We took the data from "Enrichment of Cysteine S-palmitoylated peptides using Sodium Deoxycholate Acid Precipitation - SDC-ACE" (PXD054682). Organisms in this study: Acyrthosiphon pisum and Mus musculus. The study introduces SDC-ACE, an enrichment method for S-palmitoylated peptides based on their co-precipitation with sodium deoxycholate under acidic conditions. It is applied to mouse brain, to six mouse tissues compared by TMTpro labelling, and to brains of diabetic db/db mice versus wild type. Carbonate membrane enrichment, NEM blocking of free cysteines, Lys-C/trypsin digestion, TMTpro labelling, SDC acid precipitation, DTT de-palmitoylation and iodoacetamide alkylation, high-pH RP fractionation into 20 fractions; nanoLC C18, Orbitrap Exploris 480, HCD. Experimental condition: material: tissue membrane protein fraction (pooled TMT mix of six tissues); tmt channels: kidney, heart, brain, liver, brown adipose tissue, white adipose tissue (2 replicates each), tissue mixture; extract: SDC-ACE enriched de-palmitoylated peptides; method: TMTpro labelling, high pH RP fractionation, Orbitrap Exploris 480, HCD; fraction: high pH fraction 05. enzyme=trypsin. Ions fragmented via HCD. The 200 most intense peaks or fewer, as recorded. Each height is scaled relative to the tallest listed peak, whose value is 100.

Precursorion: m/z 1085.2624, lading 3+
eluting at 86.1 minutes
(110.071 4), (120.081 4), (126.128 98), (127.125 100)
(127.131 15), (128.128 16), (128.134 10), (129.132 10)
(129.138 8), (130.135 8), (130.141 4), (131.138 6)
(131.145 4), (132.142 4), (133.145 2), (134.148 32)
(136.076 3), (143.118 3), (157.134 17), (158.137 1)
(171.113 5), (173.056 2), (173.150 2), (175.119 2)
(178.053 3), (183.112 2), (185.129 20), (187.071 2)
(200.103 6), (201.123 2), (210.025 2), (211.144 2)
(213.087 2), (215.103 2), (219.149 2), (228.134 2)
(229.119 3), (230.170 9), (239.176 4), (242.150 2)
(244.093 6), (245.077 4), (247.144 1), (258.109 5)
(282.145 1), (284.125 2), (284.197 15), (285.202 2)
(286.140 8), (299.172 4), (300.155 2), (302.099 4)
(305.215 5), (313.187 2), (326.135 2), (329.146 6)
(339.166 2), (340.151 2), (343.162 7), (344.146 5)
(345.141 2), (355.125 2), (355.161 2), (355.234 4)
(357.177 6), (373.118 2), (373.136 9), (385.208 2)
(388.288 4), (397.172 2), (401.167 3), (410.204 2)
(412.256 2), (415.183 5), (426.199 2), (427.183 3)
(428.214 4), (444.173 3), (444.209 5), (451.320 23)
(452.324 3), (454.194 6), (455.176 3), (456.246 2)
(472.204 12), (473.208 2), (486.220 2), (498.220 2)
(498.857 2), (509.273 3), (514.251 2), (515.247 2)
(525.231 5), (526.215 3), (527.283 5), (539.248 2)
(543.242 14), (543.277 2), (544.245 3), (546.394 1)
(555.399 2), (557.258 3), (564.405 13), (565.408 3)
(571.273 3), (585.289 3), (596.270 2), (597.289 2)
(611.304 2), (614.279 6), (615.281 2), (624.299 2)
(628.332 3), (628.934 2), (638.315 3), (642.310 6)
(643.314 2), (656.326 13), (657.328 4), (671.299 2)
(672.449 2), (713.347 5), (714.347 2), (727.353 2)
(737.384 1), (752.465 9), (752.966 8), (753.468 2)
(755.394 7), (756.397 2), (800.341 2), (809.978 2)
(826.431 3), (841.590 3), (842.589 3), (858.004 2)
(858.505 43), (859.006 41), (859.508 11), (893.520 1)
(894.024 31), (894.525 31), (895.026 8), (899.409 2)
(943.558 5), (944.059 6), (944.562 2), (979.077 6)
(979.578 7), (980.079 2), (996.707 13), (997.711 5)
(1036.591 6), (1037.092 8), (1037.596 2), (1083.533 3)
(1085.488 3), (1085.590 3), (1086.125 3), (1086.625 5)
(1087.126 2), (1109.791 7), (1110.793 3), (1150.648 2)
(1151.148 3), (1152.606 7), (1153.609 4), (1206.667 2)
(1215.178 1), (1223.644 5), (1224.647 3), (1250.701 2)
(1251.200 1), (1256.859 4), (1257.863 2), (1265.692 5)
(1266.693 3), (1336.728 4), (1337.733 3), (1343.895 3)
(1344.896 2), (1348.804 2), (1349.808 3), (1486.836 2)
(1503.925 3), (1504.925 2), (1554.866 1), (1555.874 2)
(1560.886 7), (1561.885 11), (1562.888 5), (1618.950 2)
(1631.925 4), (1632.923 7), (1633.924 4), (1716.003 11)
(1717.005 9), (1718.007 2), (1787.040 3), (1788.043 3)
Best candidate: AIVAGDEVAQEVDAVAPDC(+57.02)SFLK(+304.21)IK(+304.21)
Assignment confidence: 0.99
Elemental formula: C132[13C]14H239N31[15N]4O45S
Error: +2.8 ppm
Cleavages seen: 23 of 24
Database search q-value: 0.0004
Source protein: Acyl-coenzyme A synthetase ACSM2, mitochondrial (Acsm2, Q8K0L3)
Residues: 156-180
Precursor neutral mass: 3252.765 Da
Order not fixed by the main ion series: A1-I2
Labelled peaks:
ion	m/z
tag reporter	127.125
tag reporter	126.128
y_9^2	858.505
y_9^2 M+1	859.006
tag reporter	134.148
y_10^2 M+1	894.525
y_10^2	894.024
y_1	451.320
b_2	185.129
a_2	157.134
tag reporter	128.128
b_3	284.197
tag reporter	127.131
y_3	996.707
y_2	564.405
b_7	656.326
internal-QEVD	472.204
y_9^2 M+2	859.508
y_9	1716.003
tag reporter	129.132
tag reporter	128.134
y_7^2	752.465
internal-AGDE	373.136
y_9 M+1	1717.005
y_10^2 M+2	895.026
y_13^2 M+1	1037.092
y_7^2 M+1	752.966
internal-VDA	286.140
tag reporter	130.135
tag reporter	129.138
y_12^2 M+1	979.578
internal-VAGD	343.162
b_8	755.394
y_4	1109.791
tag reporter	131.138
y_13^2	1036.591
y_12^2	979.077
y_11^2 M+1	944.059
internal-QEV	357.177
internal-AGD	244.093
internal-AQE	329.146
internal-AQ	200.103
y_11^2	943.558
internal-VA	171.113
internal-DEV	344.146
y_3 M+1	997.711
tag ion	305.215
internal-DEVA	415.183
internal-QE	258.109
b_6	527.283
internal-GDE	302.099
b_7 M+1	657.328
b_4	355.234
internal-EVAQ	428.214
tag reporter	130.141
tag reporter	132.142
internal-DE	245.077
Imm-F	120.081
tag reporter	131.145
internal-VAQ	299.172
y_5	1256.859
internal-VA-28	143.118
b_7-18	638.315
y_1 M+1	452.324
y_10	1787.040
a_7	628.332
y_10 M+1	1788.043
internal-GDEV	401.167
b_9	826.431
y_15^2 M+1	1151.148
b_6-18	509.273
internal-EV	229.119
y_6	1343.895
y_4 M+1	1110.793
y_7	1503.925
y_2 M+1	565.408
b_11	1083.533
y_13^2 M+2	1037.596
b_8 M+1	756.397
y_7 M+1	1504.925
internal-QEVD M+1	473.208
y_3^2	498.857
y_4^2	555.399
internal-AVA	242.150
y_12^2 M+2	980.079
y_9 M+2	1718.007
internal-DEV-18	326.135
tag reporter	133.145
y_5^2	628.934
y_8^2	809.978
internal-DA	187.071
y_5 M+1	1257.863
internal-EVA	300.155
internal-EV-28	201.123
y_11^2 M+2	944.562
internal-VAG	228.134
b_5	412.256
internal-GD	173.056
y_6 M+1	1344.896
internal-VD	215.103
y_7^2 M+2	753.468
y_6^2	672.449
internal-PD	213.087
b_3 M+1	285.202
internal-VDAV	385.208
y_15^2	1150.648
internal-APD	284.125
internal-QEV-18	339.166
y_8	1618.950
internal-PDC(+57.02)	373.118
internal-EVA-18	282.145
y_2-18	546.394
a_2 M+1	158.137
b_8-18	737.384